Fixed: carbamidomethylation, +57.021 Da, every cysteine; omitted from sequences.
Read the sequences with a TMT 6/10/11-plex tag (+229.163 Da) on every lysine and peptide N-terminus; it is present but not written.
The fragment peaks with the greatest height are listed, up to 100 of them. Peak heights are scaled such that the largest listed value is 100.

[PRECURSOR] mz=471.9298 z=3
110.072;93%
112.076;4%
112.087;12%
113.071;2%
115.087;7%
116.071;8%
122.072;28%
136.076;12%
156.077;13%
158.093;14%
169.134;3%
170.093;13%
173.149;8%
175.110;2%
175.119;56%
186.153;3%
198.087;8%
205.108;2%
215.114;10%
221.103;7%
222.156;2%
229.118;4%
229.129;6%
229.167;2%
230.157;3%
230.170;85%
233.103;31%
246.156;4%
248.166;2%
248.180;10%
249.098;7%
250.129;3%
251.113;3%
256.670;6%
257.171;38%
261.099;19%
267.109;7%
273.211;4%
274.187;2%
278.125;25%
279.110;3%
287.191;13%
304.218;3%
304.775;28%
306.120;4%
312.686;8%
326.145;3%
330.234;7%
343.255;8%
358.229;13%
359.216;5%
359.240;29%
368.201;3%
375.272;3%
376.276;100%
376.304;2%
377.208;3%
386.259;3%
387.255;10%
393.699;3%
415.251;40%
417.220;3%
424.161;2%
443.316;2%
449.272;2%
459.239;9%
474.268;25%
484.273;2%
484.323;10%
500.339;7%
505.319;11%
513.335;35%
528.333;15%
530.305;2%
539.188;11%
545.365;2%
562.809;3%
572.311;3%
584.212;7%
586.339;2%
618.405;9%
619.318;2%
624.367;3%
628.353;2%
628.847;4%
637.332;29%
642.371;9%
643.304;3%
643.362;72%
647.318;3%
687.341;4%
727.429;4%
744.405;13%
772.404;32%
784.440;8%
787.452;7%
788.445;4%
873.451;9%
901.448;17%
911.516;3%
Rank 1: GQLDEEHK
Probability correct: 0.99
Alternatives: none in contention
Molecular formula: C55[13C]8H102N14[15N]2O20
Error: +0.7 ppm
Intensity explained: 48%
Cleavages seen: 7 of 7
Protein match: Myohemerythrin (A0A411F675)
Position in protein: 20-27
Measured neutral mass: 1412.768 Da
Assigned peaks:
110.072: imm. H
230.170: cleaved tag
257.171: y2^2+
287.191: b1
312.686: y3-18^2+
376.276: y1
377.208: y4-18^2+
387.255: a2
415.251: b2
500.339: a3
513.335: y2
528.333: b3
624.367: y3-18
642.371: y3
643.362: b4
744.405: a5
772.404: b5
873.451: a6
901.448: b6

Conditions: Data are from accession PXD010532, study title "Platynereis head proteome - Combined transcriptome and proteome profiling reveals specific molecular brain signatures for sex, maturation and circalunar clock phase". The sample derives from Platynereis dumerilii. Sample details: material: head; time: immature; mixed in run: new moon and free-running full moon, immature heads. Digestion of the proteins employed trypsin. For these measurements the instrument was Q Exactive and fragmentation was done by HCD.